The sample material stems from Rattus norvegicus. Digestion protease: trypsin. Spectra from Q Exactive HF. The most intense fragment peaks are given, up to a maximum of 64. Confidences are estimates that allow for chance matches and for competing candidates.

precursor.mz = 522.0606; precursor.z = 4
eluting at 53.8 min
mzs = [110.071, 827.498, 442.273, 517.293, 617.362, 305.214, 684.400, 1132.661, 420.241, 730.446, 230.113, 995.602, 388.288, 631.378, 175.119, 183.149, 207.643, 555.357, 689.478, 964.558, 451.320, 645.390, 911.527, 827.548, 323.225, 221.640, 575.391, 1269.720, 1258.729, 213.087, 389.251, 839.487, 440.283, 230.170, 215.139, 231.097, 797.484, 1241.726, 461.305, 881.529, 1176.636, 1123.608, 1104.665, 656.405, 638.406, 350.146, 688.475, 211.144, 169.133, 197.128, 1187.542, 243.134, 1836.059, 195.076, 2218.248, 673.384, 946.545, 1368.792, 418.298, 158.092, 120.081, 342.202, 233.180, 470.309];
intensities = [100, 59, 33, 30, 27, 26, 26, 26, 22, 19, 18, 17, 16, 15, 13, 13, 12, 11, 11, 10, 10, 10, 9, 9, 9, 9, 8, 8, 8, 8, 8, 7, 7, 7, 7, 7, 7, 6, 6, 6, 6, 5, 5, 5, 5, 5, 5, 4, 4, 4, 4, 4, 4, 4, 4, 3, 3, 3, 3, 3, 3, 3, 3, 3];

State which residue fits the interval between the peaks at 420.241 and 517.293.
The difference is 97.052, which corresponds to proline (P), residue mass 97.053.

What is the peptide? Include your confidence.
[TMTpro]-DPPPK[TMTpro]DPVIETIR (secure)

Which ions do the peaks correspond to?
827.498 = y7 | 517.293 = b2 | 305.214 = whole tag | 420.241 = b1 | 730.446 = y6 | 631.378 = y5 | 175.119 = y1 | 645.390 = PK[TMTpro]D internal | 1258.729 = b6 | 389.251 = y3 | 158.092 = y1-NH3 | 342.202 = VIE internal